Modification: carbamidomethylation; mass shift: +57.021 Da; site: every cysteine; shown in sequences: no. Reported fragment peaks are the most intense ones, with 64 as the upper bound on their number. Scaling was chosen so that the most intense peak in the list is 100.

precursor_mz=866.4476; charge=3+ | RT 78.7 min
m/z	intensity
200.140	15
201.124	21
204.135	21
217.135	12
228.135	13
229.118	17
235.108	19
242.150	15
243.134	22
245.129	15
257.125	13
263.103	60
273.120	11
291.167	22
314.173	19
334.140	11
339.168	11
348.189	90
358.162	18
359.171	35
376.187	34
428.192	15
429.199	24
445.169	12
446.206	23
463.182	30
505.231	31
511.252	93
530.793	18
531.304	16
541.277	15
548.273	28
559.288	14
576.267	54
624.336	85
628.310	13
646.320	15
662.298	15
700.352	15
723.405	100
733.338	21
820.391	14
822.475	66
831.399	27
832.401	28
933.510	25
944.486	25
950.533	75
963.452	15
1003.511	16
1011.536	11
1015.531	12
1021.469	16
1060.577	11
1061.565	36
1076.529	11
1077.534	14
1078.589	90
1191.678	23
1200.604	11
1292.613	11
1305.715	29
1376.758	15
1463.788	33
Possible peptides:
  FDIEAPFNSLSANIQQVVLYGSGK: almost certain
Elemental formula: C118H181N29O37
Calculated mass: 2596.3173 Da
Explained intensity: 82%
Bond coverage: 19 of 23
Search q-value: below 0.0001
From protein: UvrABC system protein A (uvrA, A0A6L9JT17)
Protein positions: 330-353
Protein's organism: Photorhabdus laumondii
Precursor neutral mass: 2596.321 Da
Order taken from the database: F1-D2, P6-F7, N8-S9, G23-K24
Marked peaks:
200.140	15	int. NI-CO
201.124	21	int. SL
204.135	21	y2
217.135	12	int. PF-CO
228.135	13	int. NI
229.118	17	int. DI
235.108	19	a2
242.150	15	int. IQ
243.134	22	int. IE
245.129	15	int. PF
257.125	13	int. QQ
263.103	60	b2
273.120	11	int. SAN
291.167	22	y3
314.173	19	int. IEA
334.140	11	unassigned
339.168	11	unassigned
348.189	90	y4
358.162	18	int. DIE
359.171	35	int. PFN
376.187	34	b3
428.192	15	unassigned
429.199	24	int. DIEA
445.169	12	unassigned
446.206	23	int. PFNS
463.182	30	unassigned
505.231	31	b4
511.252	93	y5
530.793	18	y10-H2O++
531.304	16	y10-H2O++ isotope
541.277	15	unassigned
548.273	28	a5
559.288	14	int. PFNSL
576.267	54	b5
624.336	85	y6
628.310	13	unassigned
646.320	15	int. PFNSLS
662.298	15	unassigned
700.352	15	unassigned
723.405	100	y7
733.338	21	unassigned
820.391	14	b7
822.475	66	y8
831.399	27	unassigned
832.401	28	unassigned
933.510	25	y9-NH3
944.486	25	unassigned
950.533	75	y9
963.452	15	unassigned
1003.511	16	unassigned
1011.536	11	y19++
1015.531	12	unassigned
1021.469	16	b9
1060.577	11	y10-H2O
1061.565	36	y10-NH3
1076.529	11	unassigned
1077.534	14	unassigned
1078.589	90	y10
1191.678	23	y11
1200.604	11	unassigned
1292.613	11	b12
1305.715	29	y12
1376.758	15	y13
1463.788	33	y14

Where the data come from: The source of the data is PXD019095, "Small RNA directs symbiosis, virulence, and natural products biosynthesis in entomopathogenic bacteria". The specimen is from Photorhabdus laumondii. Digest: trypsin. The mass spectrometer used for acquisition was Q Exactive.